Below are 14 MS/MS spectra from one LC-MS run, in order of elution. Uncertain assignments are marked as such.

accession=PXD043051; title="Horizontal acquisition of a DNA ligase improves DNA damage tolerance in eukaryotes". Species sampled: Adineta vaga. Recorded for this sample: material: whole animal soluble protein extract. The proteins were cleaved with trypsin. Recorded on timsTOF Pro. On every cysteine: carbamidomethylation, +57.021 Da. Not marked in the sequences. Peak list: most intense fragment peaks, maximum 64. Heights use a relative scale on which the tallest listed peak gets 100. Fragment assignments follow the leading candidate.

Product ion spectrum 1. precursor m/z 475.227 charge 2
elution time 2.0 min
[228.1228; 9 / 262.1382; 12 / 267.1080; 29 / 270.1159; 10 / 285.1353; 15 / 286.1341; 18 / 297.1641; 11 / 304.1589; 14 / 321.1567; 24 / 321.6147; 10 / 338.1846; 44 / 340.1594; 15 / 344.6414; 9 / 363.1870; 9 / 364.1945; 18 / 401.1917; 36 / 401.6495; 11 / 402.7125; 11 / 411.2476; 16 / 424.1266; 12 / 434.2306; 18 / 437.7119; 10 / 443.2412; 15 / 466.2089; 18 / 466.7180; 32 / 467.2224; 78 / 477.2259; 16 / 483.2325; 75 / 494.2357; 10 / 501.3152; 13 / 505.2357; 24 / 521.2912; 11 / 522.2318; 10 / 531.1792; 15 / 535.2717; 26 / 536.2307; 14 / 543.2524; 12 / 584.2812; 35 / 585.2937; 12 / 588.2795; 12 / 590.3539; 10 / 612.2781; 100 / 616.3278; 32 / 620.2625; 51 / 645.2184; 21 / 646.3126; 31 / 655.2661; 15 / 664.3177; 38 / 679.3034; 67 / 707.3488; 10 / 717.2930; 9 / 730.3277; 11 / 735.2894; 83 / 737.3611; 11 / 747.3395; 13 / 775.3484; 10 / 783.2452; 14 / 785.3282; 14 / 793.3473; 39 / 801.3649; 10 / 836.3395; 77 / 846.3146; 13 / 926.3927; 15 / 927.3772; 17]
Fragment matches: b5+ 612.2781 | y3+ 467.2224 | b4+ 483.2325 | y5+ 679.3034 | y2+ 338.1846 | y6+ 793.3473 | a5+ 584.2812 | precursor-NH3++ 466.7180 | y2-NH3+ 321.1567 | b4-NH3+ 466.2089 | y5++ 340.1594 | b6+ 775.3484
Top hit: RNPDEYR
ID confidence: medium, 65%
Runners-up: other [very low, 35%]

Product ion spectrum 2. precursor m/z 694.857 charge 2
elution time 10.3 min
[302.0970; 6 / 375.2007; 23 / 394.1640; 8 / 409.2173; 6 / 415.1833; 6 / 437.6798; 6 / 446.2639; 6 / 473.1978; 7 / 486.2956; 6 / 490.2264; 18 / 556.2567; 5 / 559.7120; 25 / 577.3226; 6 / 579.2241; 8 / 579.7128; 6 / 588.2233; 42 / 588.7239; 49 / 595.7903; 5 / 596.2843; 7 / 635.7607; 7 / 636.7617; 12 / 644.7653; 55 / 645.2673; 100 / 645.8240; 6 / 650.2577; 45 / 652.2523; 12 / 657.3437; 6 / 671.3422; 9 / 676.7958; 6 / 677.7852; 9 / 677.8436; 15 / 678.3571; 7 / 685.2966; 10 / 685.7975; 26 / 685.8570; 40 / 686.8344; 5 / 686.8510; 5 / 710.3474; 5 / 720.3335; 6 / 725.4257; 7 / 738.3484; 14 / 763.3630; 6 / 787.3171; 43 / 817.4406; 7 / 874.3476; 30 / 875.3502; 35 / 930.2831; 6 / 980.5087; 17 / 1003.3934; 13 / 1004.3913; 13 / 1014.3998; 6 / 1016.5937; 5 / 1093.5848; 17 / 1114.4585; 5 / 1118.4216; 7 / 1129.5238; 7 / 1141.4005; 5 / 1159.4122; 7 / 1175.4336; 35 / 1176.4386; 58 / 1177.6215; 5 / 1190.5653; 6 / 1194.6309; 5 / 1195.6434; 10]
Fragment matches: precursor-H2O++ 685.8570 | y8+ 980.5087 | y9+ 1093.5848 | y7+ 817.4406 | b10+ 1129.5238 | b4+ 409.2173 | y4+ 446.2639 | y11-H2O++ 657.3437 | y10+ 1194.6309 | y10-NH3+ 1177.6215 | b10-H2O++ 556.2567
Top hit: GHTLYNKEDAIK
ID confidence: low, 50%
Runners-up: other [low, 50%]

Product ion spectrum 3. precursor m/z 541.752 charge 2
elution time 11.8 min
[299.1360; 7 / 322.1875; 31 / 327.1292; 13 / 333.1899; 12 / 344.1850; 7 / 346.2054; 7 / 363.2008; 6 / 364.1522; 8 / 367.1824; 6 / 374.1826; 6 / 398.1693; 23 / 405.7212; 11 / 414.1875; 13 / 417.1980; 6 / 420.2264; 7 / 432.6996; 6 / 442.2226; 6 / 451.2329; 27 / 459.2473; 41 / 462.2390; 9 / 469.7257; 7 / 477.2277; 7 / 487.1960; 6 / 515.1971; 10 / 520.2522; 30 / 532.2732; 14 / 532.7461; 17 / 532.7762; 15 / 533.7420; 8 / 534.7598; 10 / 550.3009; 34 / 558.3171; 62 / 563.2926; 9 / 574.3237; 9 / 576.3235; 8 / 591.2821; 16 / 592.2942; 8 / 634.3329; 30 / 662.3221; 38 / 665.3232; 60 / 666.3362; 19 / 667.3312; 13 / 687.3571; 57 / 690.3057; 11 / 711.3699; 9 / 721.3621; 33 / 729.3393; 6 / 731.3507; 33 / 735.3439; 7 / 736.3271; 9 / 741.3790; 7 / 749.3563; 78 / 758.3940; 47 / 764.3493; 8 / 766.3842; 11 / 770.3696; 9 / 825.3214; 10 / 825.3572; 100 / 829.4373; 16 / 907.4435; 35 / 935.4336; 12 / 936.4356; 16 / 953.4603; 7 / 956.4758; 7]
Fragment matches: y6+ 825.3572 | y5+ 665.3232 | y4+ 550.3009 | y2+ 322.1875 | y3+ 451.2329 | precursor-H2O++ 532.7461 | y7-NH3+ 936.4356 | y7-H2O+ 935.4336 | b4-H2O+ 515.1971 | y7++ 477.2277 | y7+ 953.4603
Top hit: EKCDVEFR
ID confidence: fairly high, 95%
Runners-up: none
Modifications: only the fixed ones; Chemical formula: C45H71N13O16S; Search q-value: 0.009

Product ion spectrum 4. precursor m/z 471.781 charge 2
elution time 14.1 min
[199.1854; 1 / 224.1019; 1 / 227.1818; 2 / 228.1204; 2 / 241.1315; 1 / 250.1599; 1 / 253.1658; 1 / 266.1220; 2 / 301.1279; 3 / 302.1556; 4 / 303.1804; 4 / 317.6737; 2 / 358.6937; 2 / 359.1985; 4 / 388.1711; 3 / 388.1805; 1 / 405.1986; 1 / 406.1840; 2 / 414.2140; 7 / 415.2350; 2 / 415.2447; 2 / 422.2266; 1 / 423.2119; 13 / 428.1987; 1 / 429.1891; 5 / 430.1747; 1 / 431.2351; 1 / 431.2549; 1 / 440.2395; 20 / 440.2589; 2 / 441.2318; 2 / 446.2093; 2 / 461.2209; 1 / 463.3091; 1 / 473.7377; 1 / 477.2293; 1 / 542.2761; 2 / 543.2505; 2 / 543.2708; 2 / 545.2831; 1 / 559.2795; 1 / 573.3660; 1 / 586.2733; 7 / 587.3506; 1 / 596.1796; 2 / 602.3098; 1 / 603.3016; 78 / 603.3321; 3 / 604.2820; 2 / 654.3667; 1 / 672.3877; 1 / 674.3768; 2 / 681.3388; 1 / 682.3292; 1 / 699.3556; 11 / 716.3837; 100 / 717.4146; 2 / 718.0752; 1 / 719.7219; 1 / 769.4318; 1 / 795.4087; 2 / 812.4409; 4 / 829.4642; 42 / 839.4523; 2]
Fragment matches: y5+ 716.3837 | y4+ 603.3016 | y6+ 829.4642 | y3+ 440.2395 | y3-NH3+ 423.2119 | y5-NH3+ 699.3556 | y4-NH3+ 586.2733 | int(IYH) 414.2140 | int(YHQ) 429.1891 | y4++ 302.1556 | y2+ 303.1804 | y6-NH3+ 812.4409 | int(YH) 301.1279 | y5++ 358.6937 | y6++ 415.2350 | int(IYHQ) 542.2761 | y3-H2O+ 422.2266
Top hit: ILIYHQR
ID confidence: very low, 30%
Runners-up: ILLYHQR [very low, 30%]; IILYHQR [very low, 30%]
Leucine and isoleucine cannot be told apart here.

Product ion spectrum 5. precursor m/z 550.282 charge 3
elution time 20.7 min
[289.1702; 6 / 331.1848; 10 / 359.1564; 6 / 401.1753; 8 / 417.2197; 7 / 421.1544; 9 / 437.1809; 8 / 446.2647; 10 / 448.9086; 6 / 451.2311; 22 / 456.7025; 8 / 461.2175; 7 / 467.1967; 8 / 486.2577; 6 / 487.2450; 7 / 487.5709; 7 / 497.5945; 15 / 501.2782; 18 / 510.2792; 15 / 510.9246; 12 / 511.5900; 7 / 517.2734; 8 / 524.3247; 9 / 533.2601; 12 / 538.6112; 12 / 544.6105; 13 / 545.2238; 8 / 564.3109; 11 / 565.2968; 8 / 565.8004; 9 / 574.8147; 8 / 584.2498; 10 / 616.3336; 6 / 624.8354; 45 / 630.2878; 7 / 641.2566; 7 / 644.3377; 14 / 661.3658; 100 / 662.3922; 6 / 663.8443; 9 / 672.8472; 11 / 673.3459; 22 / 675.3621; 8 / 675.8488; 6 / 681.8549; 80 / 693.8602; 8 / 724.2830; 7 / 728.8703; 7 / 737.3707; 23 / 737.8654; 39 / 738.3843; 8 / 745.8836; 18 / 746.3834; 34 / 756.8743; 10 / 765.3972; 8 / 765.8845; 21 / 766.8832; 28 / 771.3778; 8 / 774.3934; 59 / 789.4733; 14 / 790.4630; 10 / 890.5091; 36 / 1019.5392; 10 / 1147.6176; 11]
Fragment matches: y5+ 661.3658 | y11++ 681.8549 | y13++ 774.3934 | y10++ 624.8354 | b13++ 737.8654 | y7+ 890.5091 | y12-NH3++ 737.3707 | y3+ 451.2311 | b12++ 673.3459 | y13-NH3++ 765.8845 | y8-H2O++ 501.2782 | y12++ 745.8836 | y12+++ 497.5945 | y8++ 510.2792 | y6+ 789.4733 | y5-NH3+ 644.3377 | precursor-NH3+++ 544.6105 | y4+ 564.3109 | y9+ 1147.6176 | y11-H2O++ 672.8472 | y8+ 1019.5392 | y5++ 331.1848 | y9-NH3++ 565.8004 | y13-H2O++ 765.3972 | b4+ 401.1753 | y9-H2O++ 565.2968 | b13-H2O++ 728.8703 | b6+ 630.2878 | int(TQE) 359.1564
Top hit: TGQNTQETKPLFER
ID confidence: fairly high, 95%
Runners-up: none
Modifications: none; Chemical formula: C70H113N21O25; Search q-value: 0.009

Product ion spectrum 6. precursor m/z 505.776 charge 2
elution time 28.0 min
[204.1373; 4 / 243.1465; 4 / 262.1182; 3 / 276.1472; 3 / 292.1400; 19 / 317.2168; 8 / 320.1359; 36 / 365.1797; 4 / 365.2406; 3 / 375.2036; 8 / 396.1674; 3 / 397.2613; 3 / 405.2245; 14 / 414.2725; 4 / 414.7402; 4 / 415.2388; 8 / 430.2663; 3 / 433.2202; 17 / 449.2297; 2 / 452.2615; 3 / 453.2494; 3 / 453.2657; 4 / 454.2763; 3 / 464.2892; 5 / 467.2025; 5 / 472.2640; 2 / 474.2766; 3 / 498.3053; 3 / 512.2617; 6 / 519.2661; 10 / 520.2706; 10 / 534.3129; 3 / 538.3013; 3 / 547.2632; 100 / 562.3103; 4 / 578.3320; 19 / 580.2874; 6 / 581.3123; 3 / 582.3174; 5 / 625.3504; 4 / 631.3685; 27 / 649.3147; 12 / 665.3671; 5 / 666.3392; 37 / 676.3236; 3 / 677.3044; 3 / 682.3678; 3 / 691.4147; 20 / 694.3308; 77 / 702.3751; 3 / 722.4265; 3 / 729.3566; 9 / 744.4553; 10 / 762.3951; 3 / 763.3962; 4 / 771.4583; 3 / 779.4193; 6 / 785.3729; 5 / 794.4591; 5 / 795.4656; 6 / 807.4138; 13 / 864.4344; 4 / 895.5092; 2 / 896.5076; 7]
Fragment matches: none
Top hit: no confident match

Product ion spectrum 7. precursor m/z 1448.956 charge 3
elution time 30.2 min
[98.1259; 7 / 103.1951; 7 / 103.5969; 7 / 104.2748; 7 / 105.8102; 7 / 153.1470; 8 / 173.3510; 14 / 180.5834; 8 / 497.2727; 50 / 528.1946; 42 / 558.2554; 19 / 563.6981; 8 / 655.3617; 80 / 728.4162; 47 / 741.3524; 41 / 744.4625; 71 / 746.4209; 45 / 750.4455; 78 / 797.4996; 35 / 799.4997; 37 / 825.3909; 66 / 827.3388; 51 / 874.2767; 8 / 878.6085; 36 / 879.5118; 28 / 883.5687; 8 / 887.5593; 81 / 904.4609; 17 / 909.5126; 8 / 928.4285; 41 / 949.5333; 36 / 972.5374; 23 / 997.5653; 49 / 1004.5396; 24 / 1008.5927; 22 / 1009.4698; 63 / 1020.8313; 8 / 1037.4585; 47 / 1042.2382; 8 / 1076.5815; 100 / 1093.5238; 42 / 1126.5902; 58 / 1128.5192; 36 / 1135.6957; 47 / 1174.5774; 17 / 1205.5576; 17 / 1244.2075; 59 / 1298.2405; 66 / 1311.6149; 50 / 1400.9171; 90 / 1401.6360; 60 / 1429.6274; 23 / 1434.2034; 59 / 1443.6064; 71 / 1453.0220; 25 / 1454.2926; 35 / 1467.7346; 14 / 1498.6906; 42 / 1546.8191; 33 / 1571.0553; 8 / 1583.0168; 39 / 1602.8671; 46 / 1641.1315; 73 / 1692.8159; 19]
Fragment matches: none
Top hit: no reliable match

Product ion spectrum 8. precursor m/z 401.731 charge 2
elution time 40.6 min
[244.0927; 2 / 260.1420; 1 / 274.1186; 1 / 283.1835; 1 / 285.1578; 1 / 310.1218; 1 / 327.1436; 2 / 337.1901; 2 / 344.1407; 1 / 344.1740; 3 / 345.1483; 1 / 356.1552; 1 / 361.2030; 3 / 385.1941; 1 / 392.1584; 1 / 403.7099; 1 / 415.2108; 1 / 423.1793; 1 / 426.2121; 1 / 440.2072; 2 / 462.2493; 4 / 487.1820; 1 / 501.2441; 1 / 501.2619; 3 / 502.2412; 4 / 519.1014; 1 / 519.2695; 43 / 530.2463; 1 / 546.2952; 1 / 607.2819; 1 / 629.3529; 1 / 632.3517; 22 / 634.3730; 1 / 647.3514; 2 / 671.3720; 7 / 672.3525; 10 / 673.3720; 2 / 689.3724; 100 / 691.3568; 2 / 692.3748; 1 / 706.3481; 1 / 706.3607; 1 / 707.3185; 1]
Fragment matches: y6+ 689.3724 | y4+ 519.2695 | y5+ 632.3517 | y6-NH3+ 672.3525 | y6-H2O+ 671.3720 | y4-NH3+ 502.2412 | y3+ 462.2493 | y2+ 361.2030 | y4-H2O+ 501.2619 | y2-NH3+ 344.1740 | y4++ 260.1420
Top hit: LGLGTWR
ID confidence: fairly high, 95%
Runners-up: none
Modifications: none; Chemical formula: C37H59N11O9; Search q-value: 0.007

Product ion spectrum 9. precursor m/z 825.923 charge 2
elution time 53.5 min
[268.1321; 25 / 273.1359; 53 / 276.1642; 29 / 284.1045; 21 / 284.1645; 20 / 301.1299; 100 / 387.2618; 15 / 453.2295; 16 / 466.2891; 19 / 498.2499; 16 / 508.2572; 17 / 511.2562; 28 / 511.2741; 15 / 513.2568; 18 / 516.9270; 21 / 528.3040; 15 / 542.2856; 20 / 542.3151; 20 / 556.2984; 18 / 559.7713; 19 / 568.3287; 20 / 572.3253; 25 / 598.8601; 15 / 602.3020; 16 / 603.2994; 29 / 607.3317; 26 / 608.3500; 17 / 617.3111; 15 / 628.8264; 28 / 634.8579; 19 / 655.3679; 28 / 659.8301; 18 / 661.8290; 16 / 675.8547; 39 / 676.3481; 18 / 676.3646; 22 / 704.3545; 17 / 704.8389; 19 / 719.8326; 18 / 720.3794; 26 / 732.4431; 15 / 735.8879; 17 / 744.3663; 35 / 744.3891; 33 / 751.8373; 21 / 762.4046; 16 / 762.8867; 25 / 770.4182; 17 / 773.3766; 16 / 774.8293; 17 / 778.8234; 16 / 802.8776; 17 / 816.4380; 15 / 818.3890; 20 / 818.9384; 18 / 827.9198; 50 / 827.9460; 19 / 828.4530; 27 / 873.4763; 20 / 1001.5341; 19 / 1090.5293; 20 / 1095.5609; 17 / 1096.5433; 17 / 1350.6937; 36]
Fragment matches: b2+ 301.1299 | a2+ 273.1359 | y11++ 675.8547 | y11+ 1350.6937 | y12++ 744.3891 | b9+ 1090.5293 | b4+ 511.2741
Top hit: YHPIEEIHAWIDK
ID confidence: very low, 20%
Runners-up: YHPLEEIHAWIDK [very low, 20%]; other [low, 60%]
Leucine and isoleucine cannot be told apart here.

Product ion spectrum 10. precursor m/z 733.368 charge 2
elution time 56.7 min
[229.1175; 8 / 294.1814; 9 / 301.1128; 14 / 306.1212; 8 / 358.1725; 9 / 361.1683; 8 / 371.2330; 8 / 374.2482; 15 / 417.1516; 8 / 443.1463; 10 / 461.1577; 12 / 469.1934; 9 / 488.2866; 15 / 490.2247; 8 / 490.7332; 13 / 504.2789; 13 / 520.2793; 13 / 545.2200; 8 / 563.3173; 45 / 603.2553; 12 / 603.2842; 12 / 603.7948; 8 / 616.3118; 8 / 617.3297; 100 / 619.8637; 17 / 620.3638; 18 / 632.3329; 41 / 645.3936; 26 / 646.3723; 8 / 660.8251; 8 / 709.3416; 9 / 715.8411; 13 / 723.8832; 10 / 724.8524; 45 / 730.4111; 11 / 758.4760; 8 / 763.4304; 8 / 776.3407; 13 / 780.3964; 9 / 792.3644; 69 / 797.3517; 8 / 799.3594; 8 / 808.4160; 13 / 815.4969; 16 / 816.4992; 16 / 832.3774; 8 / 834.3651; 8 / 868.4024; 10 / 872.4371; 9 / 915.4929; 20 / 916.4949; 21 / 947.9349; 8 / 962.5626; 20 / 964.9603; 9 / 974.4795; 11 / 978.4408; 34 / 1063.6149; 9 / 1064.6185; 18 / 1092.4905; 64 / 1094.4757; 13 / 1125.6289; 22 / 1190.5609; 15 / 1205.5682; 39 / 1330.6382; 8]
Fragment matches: y6+ 792.3644 | y8+ 1092.4905 | precursor-NH3++ 724.8524 | y5+ 632.3329 | y9+ 1205.5682 | y7+ 978.4408 | b3+ 374.2482 | b4+ 488.2866 | y4+ 504.2789 | int(NWC) 461.1577 | y9++ 603.2842 | int(QQT) 358.1725 | int(CQQ) 417.1516
Top hit: FLLNWCQQQTK
ID confidence: fairly high, 95%
Runners-up: none
Modifications: only the fixed ones; Chemical formula: C66H100N18O18S; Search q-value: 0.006
Probably co-isolated: LYSEDELPPEFK, 2+, precursor 733.86. Ions: y2+ 294.1814 | y5+ 617.3297 | y6+ 730.4111 | y8+ 974.4795 | y10+ 1190.5609

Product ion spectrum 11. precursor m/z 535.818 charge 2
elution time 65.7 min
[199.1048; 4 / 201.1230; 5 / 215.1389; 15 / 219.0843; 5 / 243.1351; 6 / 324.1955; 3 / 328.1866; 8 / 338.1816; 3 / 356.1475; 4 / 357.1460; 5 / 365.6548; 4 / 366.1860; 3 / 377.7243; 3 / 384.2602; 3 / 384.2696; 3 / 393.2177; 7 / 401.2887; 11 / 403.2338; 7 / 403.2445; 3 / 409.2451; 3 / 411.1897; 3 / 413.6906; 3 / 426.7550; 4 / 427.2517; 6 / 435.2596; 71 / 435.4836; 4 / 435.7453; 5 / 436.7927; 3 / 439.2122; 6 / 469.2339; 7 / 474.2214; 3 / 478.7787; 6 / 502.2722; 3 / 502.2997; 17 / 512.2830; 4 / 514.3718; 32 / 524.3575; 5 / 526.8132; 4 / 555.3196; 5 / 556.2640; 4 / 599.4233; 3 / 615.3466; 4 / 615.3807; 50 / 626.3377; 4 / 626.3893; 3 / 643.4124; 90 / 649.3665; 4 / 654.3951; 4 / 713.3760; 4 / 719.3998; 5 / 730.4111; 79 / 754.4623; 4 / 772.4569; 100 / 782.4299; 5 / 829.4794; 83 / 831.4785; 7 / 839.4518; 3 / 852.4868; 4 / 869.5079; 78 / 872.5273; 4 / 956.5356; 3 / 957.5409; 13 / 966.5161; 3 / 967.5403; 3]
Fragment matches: none
Top hit: unknown

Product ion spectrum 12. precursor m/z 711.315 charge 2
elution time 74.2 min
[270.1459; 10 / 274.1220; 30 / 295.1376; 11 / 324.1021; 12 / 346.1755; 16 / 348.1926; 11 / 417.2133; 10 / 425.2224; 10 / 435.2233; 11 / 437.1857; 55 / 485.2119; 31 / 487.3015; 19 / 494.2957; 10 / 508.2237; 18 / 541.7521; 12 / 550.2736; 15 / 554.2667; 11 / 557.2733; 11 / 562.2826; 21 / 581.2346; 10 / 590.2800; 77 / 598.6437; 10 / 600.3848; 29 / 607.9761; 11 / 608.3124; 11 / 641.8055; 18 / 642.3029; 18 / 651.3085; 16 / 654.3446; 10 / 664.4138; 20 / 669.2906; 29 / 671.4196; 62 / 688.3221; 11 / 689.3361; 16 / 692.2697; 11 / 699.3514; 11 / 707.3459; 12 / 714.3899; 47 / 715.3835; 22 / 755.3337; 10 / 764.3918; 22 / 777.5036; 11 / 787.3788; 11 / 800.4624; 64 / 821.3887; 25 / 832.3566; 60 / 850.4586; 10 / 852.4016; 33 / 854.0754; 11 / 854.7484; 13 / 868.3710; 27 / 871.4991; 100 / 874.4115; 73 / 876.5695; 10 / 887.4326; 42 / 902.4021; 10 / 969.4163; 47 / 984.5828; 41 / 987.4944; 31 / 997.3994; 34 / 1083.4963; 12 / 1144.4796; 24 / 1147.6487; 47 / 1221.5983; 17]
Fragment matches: none
Top hit: none found
Part of the spectrum fits: LCYLAEALQIAR, 2+, precursor 710.88. Ions: b2+ 274.1220 | b3+ 437.1857 | y4+ 487.3015 | b4+ 550.2736 | y5+ 600.3848 | y6+ 671.4196 | y7+ 800.4624 | b7+ 821.3887 | y8+ 871.4991 | y9+ 984.5828 | y10+ 1147.6487

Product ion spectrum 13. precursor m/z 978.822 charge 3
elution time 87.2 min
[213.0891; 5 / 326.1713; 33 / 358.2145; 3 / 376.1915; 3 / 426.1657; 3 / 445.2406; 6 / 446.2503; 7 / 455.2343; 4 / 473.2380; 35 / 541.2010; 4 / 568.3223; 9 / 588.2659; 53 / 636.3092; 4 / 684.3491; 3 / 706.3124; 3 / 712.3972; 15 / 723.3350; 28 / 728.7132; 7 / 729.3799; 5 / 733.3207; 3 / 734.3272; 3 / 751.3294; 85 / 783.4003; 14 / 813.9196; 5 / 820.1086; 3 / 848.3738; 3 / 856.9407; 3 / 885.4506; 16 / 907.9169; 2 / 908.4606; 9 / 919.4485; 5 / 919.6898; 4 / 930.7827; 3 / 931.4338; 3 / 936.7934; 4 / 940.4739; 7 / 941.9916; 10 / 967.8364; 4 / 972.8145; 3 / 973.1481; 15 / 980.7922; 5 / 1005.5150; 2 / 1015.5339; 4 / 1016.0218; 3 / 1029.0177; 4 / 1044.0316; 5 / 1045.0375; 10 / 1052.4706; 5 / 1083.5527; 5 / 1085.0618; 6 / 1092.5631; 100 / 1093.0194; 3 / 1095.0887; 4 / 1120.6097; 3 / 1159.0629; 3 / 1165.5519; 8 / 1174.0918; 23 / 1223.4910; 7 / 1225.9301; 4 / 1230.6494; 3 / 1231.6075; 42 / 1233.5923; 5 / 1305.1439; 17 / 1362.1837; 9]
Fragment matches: none
Top hit: unknown

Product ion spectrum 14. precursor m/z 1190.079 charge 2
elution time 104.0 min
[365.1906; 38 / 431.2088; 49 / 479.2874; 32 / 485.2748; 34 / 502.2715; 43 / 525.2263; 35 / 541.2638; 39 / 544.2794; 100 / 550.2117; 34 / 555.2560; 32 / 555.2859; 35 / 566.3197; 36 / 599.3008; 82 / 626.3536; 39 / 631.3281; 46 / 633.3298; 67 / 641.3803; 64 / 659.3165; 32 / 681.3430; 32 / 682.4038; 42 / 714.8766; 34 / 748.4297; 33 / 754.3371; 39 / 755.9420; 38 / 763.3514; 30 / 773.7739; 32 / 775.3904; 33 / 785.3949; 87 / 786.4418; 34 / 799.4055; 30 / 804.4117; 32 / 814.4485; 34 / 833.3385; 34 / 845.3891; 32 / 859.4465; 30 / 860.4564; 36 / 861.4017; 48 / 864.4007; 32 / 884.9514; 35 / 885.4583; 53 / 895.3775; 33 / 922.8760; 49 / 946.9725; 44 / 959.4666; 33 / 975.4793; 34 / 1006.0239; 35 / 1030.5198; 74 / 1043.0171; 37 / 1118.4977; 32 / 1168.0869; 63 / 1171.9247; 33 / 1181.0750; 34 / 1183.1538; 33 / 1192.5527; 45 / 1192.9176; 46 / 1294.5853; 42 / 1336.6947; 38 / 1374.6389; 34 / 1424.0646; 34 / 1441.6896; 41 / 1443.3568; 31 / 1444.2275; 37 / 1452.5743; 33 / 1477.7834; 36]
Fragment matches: none
Top hit: no reliable match